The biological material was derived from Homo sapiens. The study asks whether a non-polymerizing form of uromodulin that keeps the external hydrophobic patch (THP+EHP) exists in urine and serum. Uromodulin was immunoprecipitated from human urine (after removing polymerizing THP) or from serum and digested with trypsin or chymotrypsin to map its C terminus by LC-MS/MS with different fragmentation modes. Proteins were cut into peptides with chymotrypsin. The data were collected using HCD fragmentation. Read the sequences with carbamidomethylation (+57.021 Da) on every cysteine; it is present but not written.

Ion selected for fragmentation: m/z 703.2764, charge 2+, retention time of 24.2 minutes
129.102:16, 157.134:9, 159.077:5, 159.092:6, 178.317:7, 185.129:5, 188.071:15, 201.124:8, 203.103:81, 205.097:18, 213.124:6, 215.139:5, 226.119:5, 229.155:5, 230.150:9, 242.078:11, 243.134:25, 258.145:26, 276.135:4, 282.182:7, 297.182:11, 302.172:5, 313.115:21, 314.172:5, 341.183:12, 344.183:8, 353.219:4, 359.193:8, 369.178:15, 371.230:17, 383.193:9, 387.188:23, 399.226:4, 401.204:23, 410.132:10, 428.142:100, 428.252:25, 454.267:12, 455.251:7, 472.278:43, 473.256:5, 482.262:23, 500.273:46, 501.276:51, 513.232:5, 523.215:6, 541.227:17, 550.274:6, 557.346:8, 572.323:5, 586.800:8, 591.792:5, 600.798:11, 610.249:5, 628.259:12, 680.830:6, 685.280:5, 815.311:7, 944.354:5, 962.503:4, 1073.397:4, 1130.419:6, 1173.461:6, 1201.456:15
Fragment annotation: y1 (205.097), b11 (1201.456), b7 (815.311), b10 (1130.419), imm W (159.092), a11 (1173.461), b8 (944.354), y2 (276.135), b9 (1073.397)
Matches: {"CRNPDGDEEGAW": "fairly high, 90%"}
Modified residues: only the fixed ones; Monoisotopic mass: 1404.5364 Da; Matched intensity: 8%; Bonds covered: 5 of 11; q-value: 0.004; Protein: Prothrombin (F2, P00735); Position in protein: 263-274; Order not fixed by the main ion series: C1-D7